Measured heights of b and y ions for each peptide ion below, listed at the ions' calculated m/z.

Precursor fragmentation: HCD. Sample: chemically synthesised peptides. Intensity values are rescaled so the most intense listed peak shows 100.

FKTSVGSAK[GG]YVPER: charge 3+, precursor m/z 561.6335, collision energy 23
175.119	4	y1
201.111	6	y3^2
250.645	2	y4^2
276.171	22	b2
377.218	3	b3
401.214	100	y3
453.246	24	y6^2
464.250	2	b4
488.764	14	y7^2
500.283	36	y4
510.777	48	b9^2
532.280	6	y8^2
560.791	21	y9^2
563.319	13	b5
592.309	29	b10^2
610.325	7	y10^2
620.340	4	b6
641.843	59	b11^2
653.841	8	y11^2
663.346	77	y5
690.370	1	b12^2
704.365	72	y12^2
707.372	8	b7
754.891	3	b13^2
768.412	6	y13^2
778.409	12	b8
905.484	6	y6
976.521	2	y7
1020.547	4	b9
1120.575	3	y9
1183.611	1	b10
1282.679	2	b11

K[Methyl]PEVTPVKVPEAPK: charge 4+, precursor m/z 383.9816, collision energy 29
147.113	7	y1
240.171	27	b2
244.166	37	y2
271.153	9	y5^2
285.168	9	b5^2
315.203	17	y3
322.199	26	y9^3
369.213	50	b3
384.734	11	y7^2
434.269	8	y8^2
444.245	4	y4
468.282	100	b4
482.795	54	y9^2
533.319	3	y10^2
541.298	64	y5
569.329	9	b5
640.366	27	y6
768.461	42	y7
867.530	10	y8

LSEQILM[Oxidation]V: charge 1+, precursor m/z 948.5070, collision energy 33
201.123	23	b2
265.122	35	y2
330.166	14	b3
378.206	28	y3
458.225	100	b4
571.309	41	b5
684.393	11	b6

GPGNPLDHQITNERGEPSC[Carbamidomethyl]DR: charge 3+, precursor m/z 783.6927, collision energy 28
155.081	5	b2
175.119	13	y1
212.103	2	b3
326.146	25	b4
488.717	3	y8^2
536.283	3	b6
634.261	10	y5
651.310	5	b7
660.784	9	y11^2
717.326	8	y12^2
781.355	15	y13^2
788.369	3	b8
849.884	48	y14^2
858.408	7	b16^2
907.398	32	y15^2
963.940	12	y16^2
1012.466	100	y17^2
1069.488	3	y18^2
1087.980	7	b20^2
1097.998	11	y19^2

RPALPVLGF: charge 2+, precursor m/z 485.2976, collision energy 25
166.086	42	y1
223.108	76	y2
268.171	15	b5^2
317.705	5	b6^2
336.192	19	y3
374.247	11	b7^2
402.758	19	b8^2
438.282	19	b4
532.313	10	y5
634.404	100	b6
747.488	100	b7
804.509	44	b8

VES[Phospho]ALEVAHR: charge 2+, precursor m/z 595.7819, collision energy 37
175.119	36	y1
229.118	21	b2
306.167	1	y5^2
312.178	19	y2
362.709	6	y6^2
383.215	48	y3
396.117	4	b3
398.227	2	y7^2
482.283	63	y4
611.326	100	y5
724.410	57	y6
795.447	25	y7
962.445	4	y8

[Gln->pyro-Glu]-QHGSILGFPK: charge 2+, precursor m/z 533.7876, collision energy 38
147.113	21	y1
244.166	100	y2
249.098	55	b2
306.120	19	b3
391.234	6	y3
393.152	47	b4
448.255	10	y4
506.236	24	b5
561.340	9	y5
619.320	10	b6
674.424	2	y6
676.341	16	b7
761.456	2	y7
818.477	9	y8
823.410	1	b8

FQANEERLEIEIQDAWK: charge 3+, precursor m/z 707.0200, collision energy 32
147.113	23	y1
276.134	41	b2
333.192	20	y2
347.171	9	b3
404.229	15	y3
519.256	11	y4
647.315	8	y5
680.331	3	b11^2
700.880	4	y11^2
760.399	9	y6
765.402	10	y12^2
829.923	6	y13^2
886.944	18	y14^2
889.441	12	y7
922.463	100	y15^2
986.492	11	y16^2
986.974	10	b16^2
1002.525	6	y8
1117.527	3	b9
1131.568	2	y9

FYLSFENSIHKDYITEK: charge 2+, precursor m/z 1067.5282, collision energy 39
147.113	32	y1
276.155	16	y2
311.139	100	b2
377.203	47	y3
424.223	13	b3
490.287	8	y4
511.255	5	b4
517.269	3	y8^2
653.350	14	y5
658.324	7	b5
768.377	17	y6
787.366	4	b6
896.472	16	y7
1033.531	20	y8
1146.615	3	y9
1233.647	4	y10
1347.690	5	y11
1481.706	3	b12
1710.833	2	y14

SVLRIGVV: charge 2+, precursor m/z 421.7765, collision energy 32
118.086	28	y1
187.108	20	b2
217.155	4	y2
456.293	11	b4
543.361	10	y5
626.398	27	b6
656.445	100	y6
725.467	19	b7
755.514	2	y7

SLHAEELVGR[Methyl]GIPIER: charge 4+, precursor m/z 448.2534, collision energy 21
175.119	2	y1
257.653	39	y4^2
269.635	2	b5^2
304.162	9	y2
334.156	8	b6^2
337.542	6	y9^3
338.182	2	b3
375.236	4	y10^3
388.544	2	b11^3
390.698	8	b7^2
409.219	3	b4
417.246	12	y3
418.251	1	y11^3
426.238	3	b12^3
440.232	4	b8^2
456.275	62	y8^2
505.809	100	y9^2
514.298	30	y4
530.630	5	y14^3
538.262	7	b5
553.801	1	b10^2
562.351	24	y10^2
568.325	1	y15^3
582.312	23	b11^2
626.872	4	y11^2
627.382	2	y5
638.854	20	b12^2
667.305	34	b6
684.404	2	y6
780.389	21	b7